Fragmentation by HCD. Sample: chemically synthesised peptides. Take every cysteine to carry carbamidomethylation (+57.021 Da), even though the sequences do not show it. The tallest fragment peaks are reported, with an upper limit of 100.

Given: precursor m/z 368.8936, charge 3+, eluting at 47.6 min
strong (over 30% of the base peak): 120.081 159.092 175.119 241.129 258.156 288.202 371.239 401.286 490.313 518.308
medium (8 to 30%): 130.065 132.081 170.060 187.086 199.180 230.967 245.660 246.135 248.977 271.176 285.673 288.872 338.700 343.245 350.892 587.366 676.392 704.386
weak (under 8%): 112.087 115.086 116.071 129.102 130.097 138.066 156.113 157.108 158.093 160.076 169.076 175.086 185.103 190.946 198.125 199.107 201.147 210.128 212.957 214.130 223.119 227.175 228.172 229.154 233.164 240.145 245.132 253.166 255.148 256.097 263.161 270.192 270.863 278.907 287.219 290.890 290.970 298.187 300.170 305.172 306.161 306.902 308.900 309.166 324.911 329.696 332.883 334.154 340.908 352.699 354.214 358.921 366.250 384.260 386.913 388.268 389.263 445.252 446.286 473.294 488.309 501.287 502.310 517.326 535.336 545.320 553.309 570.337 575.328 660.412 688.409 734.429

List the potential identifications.
1) TRLFWLLR | 0.99

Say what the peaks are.
112.087 imm(R-17), 120.081 imm(F), 157.108 y1-18, 158.093 y1-17, 159.092 imm(W), 175.119 y1, 199.180 LL-28 internal, 201.147 y3^2, 227.175 LL internal, 240.145 b2-18, 241.129 b2-17, 258.156 b2, 270.192 y2-18, 271.176 y2-17, 285.673 y4-17^2, 288.202 y2, 300.170 WL internal, 306.161 FW-28 internal, 334.154 FW internal, 343.245 a3, 352.699 b5^2, 354.214 b3-17, 371.239 b3, 384.260 y3-17, 401.286 y3, 490.313 a4, 502.310 y7^2, 518.308 b4, 570.337 y4-17, 587.366 y4, 676.392 a5, 704.386 b5, 734.429 y5

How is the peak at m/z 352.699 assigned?
m/z 352.699 is assigned as b5^2, that is, the first 5 residues (TRLFW), charge 2+.

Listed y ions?
y1, y2, y3, y4, y5 and y7.

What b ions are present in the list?
b2, b3, b4 and b5.

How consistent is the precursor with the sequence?
The error is -1.3 ppm relative to the theoretical m/z of 368.8941.